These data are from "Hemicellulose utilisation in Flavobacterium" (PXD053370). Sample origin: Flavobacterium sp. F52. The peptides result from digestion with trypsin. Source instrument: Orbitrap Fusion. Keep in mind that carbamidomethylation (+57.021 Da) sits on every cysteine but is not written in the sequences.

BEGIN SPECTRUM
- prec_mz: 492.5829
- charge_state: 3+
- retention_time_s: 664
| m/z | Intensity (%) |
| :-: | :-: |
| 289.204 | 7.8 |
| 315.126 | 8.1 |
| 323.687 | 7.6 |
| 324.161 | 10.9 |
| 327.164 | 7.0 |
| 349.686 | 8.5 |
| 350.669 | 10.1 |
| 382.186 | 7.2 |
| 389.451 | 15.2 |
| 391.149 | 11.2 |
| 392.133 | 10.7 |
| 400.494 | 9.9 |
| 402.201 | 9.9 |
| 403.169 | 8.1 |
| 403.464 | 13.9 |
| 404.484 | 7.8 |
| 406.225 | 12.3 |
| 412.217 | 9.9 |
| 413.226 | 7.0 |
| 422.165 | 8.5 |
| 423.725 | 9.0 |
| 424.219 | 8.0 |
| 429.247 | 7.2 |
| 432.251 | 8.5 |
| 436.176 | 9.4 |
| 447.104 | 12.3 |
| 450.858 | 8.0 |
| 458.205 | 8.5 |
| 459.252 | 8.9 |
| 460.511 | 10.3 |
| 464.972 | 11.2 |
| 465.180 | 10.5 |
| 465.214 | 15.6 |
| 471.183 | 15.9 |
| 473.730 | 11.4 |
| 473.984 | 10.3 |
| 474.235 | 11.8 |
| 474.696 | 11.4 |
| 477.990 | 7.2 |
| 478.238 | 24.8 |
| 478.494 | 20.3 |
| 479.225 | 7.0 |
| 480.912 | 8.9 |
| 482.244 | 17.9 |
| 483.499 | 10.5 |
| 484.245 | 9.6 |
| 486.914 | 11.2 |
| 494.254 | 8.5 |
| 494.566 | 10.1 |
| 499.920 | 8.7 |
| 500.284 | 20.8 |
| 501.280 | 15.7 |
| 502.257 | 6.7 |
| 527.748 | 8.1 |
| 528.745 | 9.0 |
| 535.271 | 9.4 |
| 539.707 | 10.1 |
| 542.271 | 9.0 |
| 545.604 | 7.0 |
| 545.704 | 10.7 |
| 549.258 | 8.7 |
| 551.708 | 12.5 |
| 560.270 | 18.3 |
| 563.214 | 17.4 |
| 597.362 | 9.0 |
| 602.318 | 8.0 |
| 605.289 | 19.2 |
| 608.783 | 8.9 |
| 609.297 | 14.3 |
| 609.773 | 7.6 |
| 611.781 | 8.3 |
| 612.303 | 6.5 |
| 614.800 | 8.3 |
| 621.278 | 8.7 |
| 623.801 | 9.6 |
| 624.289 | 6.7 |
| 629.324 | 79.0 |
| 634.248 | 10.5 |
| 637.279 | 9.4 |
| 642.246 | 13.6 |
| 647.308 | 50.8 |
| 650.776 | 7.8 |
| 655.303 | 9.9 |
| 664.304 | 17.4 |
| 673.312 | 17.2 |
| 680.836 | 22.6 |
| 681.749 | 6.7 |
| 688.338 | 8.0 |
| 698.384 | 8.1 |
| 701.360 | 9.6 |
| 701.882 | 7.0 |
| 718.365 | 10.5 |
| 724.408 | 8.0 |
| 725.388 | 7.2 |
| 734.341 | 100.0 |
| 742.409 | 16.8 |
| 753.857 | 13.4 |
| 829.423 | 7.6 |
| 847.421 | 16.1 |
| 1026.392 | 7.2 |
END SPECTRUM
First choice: KVSNAEISSEQQR (99%)
Molecular formula: C59H102N20O24 | Calculated mass: 1474.7376 Da | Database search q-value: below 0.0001 | Measured neutral mass: 1474.727 Da | Order not fixed by the main ion series: K1-N4, E10-R13
Peak annotations: y6 at 734.341 | b6 at 629.324 | y5 at 647.308 | b5 at 500.284 | y4 at 560.270 | b7 at 742.409 | y7 at 847.421 | b8-18^2 at 406.225 | parent-17^3 at 486.914 | y5^2 at 324.161 | b4-17 at 412.217 | y4-18 at 542.271 | y7^2 at 424.219 | b7-18 at 724.408 | y7-18 at 829.423 | b4 at 429.247 | b7-17 at 725.388 | y3-18 at 413.226 | b6-17 at 612.303